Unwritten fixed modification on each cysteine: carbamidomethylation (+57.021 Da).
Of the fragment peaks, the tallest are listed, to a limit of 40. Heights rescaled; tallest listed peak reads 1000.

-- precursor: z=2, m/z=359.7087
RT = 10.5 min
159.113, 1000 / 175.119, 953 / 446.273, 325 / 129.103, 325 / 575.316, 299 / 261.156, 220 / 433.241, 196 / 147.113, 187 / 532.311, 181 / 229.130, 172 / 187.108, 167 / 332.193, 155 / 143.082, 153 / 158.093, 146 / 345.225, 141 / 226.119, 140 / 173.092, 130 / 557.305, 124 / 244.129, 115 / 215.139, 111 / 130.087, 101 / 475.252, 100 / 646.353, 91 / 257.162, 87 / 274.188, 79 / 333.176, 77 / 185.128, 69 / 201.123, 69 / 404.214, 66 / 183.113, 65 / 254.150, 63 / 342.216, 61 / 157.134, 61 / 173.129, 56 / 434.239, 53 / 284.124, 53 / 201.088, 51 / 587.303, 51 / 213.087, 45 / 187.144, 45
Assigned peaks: 159.113 a2; 129.103 y1-H2O; 261.156 y2; 433.241 y4; 147.113 y1; 532.311 y5; 187.108 b2; 332.193 y3; 244.129 y2-NH3; 130.087 y1-NH3
Proposed sequence: SVVTANK [very strong]
Molecular formula: C30H55N9O11
Calculated monoisotopic mass: 717.4021 Da
Error: +1.0 ppm
Cleavages seen: 5 of 6

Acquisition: Species of origin: Moorella thermoacetica ATCC 39073. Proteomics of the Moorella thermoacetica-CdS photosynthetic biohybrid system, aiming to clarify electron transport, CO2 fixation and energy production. Proteins were cut into peptides with trypsin. MS/MS on Orbitrap Fusion Lumos, fragmentation by HCD.